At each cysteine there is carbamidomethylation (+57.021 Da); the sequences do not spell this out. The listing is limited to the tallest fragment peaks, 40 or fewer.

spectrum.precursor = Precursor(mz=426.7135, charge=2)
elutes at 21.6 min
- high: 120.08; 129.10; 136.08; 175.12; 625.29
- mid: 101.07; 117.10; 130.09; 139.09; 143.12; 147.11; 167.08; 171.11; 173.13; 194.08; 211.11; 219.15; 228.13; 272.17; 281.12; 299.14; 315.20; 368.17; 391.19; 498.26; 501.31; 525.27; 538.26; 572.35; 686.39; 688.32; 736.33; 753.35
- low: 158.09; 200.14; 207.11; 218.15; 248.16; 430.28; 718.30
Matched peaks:
101.07 → immonium Q
120.08 → immonium F
158.09 → y1-NH3
175.12 → y1
200.14 → a2
211.11 → b2-NH3
228.13 → b2
368.17 → y6-H2O²⁺
391.19 → y3
538.26 → y4
625.29 → y5
736.33 → y6-NH3
753.35 → y6
Interpretation: VQSFTDR [secure]
Elemental formula: C36H57N11O13 | Precursor error: -1.5 ppm | Matched intensity: 44% | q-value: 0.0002 | Neutral mass: 851.412 Da

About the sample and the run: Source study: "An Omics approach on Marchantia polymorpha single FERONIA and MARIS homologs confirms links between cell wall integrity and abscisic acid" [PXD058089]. The sample was obtained from Marchantia polymorpha. Sample details: run type: fraction series; material: thallus with rhizoids; pooled conditions: Tak-1, Tak-2, Mpfer-1, Mpmri-1; extract: strong cation exchange fractionation; fraction: SCX fraction 7. Proteins were subjected to digestion with trypsin. The measurements used Q Exactive Plus as the mass spectrometer and HCD for fragmentation.